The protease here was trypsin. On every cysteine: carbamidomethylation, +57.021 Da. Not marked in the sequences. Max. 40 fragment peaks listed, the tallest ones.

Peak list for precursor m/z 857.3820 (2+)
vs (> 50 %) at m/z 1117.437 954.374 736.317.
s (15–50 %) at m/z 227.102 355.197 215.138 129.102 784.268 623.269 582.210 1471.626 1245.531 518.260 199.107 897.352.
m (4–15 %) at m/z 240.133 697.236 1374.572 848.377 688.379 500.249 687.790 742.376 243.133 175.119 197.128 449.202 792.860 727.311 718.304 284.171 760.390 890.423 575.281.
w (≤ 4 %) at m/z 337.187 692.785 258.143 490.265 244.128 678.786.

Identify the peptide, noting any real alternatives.
EIPEKYGLSDCCSR
ID confidence: almost certain, 99%

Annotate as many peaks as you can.
| m/z | ion |
|---|---|
| 175.119 | y1 |
| 199.107 | int. PE-CO |
| 215.138 | a2 |
| 227.102 | int. PE |
| 240.133 | int. EK-H2O |
| 243.133 | b2 |
| 258.143 | int. EK |
| 337.187 | int. PEK-H2O |
| 355.197 | int. PEK |
| 518.260 | int. PEKY |
| 575.281 | int. PEKYG |
| 582.210 | y4 |
| 623.269 | y10^2 |
| 678.786 | y11-H2O^2 |
| 687.790 | y11^2 |
| 697.236 | y5 |
| 727.311 | y12-H2O^2 |
| 736.317 | y12^2 |
| 742.376 | b6-H2O |
| 760.390 | b6 |
| 784.268 | y6 |
| 792.860 | y13^2 |
| 848.377 | parent-H2O^2 |
| 897.352 | y7 |
| 954.374 | y8 |
| 1117.437 | y9 |
| 1245.531 | y10 |
| 1374.572 | y11 |
| 1471.626 | y12 |